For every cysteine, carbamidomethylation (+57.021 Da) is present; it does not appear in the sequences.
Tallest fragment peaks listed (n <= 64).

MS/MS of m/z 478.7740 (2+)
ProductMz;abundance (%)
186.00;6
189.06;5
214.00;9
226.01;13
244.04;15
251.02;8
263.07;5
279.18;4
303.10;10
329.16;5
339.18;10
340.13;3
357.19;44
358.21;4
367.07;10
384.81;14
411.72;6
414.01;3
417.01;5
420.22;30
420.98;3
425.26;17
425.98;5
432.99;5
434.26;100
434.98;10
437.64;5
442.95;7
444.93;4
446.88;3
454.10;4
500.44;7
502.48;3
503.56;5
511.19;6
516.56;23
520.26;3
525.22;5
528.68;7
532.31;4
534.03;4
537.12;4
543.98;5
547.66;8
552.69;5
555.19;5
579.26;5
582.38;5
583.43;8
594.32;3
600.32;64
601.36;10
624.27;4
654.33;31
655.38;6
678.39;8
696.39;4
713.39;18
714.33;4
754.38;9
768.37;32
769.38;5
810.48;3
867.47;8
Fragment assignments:
ion	m/z
y2	189.06
y3	303.10
y6	600.32
y7	713.39
b2	244.04
b3	357.19
b5	555.19
b6	654.33
b7	768.37
b7++	384.81
b8	867.47
b8++	434.26
y6-H2O	582.38
y7-NH3	696.39
b2-H2O	226.01
b3-H2O	339.18
a3	329.16
b3 M+1	358.21
y6 M+1	601.36
b6 M+1	655.38
y7 M+1	714.33
b7 M+1	769.38
Match: DKIPTVNVA
Conf.: very strong
Modified residues: none; Chemical formula: C42H73N11O14; Theoretical neutral mass: 955.5338 Da; Share of listed intensity explained: 59%; Backbone bonds with an ion: 6 of 8; Measured neutral mass: 955.533 Da

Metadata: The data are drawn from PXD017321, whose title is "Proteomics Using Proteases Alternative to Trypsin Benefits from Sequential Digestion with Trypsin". Taxon: Schizosaccharomyces pombe OY26. Run on LTQ Orbitrap Elite, fragmented with CID. Fragment tolerance: 0.5 m/z.